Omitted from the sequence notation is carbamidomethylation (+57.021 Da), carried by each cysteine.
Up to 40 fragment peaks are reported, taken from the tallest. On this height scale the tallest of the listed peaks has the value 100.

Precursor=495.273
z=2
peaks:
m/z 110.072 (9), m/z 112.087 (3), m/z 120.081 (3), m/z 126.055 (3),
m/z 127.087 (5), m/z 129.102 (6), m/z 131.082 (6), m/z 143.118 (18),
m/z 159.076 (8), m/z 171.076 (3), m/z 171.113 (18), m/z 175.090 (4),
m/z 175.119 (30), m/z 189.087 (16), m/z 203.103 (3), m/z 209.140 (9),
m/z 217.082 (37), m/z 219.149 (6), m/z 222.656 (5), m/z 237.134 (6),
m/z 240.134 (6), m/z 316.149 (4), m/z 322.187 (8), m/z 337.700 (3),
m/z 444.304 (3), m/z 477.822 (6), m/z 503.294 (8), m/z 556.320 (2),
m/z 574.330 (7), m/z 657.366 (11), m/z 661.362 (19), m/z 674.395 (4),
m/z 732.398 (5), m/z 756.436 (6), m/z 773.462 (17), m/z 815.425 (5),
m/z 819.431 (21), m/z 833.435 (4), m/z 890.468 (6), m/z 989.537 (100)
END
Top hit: VASASASGALR - 0.99
Matched intensity: 56% | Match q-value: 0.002 | Species: Mus musculus | Observed mass: 988.531 Da
Peak annotations: 175.119 -> y1; 503.294 -> y5; 574.330 -> y6; 661.362 -> y7; 732.398 -> y8; 819.431 -> y9; 890.468 -> y10; 171.113 -> b2; 815.425 -> b10; 556.320 -> y6-H2O; 240.134 -> b3-H2O; 143.118 -> a2; 989.537 -> parent; 112.087 -> imm. R-NH3

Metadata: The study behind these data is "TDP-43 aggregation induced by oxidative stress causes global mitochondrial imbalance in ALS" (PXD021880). Source species: Mus musculus. Proteolysis: trypsin. Instrument of acquisition: Q Exactive HF. Processing: isotope clusters collapsed and converted to charge 1; other peaks left as measured.